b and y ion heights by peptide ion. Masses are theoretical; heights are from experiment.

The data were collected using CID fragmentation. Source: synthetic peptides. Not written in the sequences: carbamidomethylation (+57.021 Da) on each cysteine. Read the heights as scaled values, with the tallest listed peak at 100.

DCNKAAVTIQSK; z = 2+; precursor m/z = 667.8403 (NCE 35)
234.145	9	y2
276.065	12	b2
330.642	1	b6^2
338.205	1	y6^2
362.203	10	y3
380.176	1	b7^2
390.108	4	b3
409.243	1	y8^2
430.700	1	b8^2
473.290	3	y9^2
475.287	12	y4
487.242	1	b9^2
518.203	9	b4
530.311	12	y10^2
551.271	1	b10^2
576.335	44	y5
589.240	18	b5
610.327	100	y11^2
660.277	10	b6
675.404	19	y6
746.441	53	y7
759.345	23	b7
817.478	83	y8
860.393	8	b8
945.573	14	y9
973.477	11	b9
1059.616	11	y10
1101.536	11	b10
1188.568	4	b11

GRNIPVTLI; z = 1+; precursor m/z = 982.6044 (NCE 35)
328.173	28	b3
346.234	7	y3
441.257	30	b4
445.302	2	y4
538.310	3	b5
542.355	68	y5
637.378	14	b6
655.439	13	y6
738.426	19	b7
769.482	2	y7
851.510	100	b8

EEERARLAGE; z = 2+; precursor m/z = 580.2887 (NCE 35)
205.082	4	y2
259.092	1	b2
273.156	1	y5^2
276.119	1	y3
308.140	1	b5^2
386.725	39	y7^2
388.135	1	b3
389.203	1	y4
442.733	14	b7^2
451.246	100	y8^2
478.251	3	b8^2
506.762	18	b9^2
515.767	51	y9^2
544.236	2	b4
545.304	5	y5
615.273	1	b5
616.341	11	y6
771.374	1	b6
772.442	1	y7
884.458	3	b7
901.485	1	y8
1012.517	1	b9
1030.528	1	y9